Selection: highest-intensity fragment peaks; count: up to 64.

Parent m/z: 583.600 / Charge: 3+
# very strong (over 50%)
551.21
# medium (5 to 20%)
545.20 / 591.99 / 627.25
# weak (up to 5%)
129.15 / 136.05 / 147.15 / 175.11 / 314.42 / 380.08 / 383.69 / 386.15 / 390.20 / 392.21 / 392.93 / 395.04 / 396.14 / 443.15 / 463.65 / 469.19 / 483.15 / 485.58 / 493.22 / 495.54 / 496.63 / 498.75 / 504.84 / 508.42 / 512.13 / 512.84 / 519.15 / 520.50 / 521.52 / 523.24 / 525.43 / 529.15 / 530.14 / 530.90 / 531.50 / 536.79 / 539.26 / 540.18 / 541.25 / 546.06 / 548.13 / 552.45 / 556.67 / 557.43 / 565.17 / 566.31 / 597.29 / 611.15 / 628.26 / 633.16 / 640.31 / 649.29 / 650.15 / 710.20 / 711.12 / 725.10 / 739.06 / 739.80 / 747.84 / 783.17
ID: AGS(+79.97)RDAAQERPSGPGGR, probability 99%
PTMs: phosphorylation on S3 | Formula: C65H110N27O28P | Intensity explained: 57% | Bonds covered: 6 of 16 | Source protein: MAP6 domain-containing protein 1 (Map6d1, Q14BB9) | Protein's organism: Mus musculus
Interpreted peaks: 129.15 = b2+, 392.21 = y8++, 469.19 = b5-H3PO4+, 530.14 = y6+, 540.18 = b6-H3PO4+, 551.21 = precursor-H3PO4+++, 591.99 = y12++, 611.15 = b7-H3PO4+, 627.25 = y7+, 628.26 = y7+ isotope, 649.29 = y13++, 710.20 = b15-H3PO4++, 739.06 = b16-H3PO4++

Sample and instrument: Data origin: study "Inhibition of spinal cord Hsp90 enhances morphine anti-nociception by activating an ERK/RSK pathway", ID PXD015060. Organism: Mus musculus. Sample details: material: spinal cord lysate; extract: SDS-PAGE gel slice, in-gel trypsin digest. Spectra from Orbitrap Fusion Lumos. Fragment tolerance: 0.5 m/z.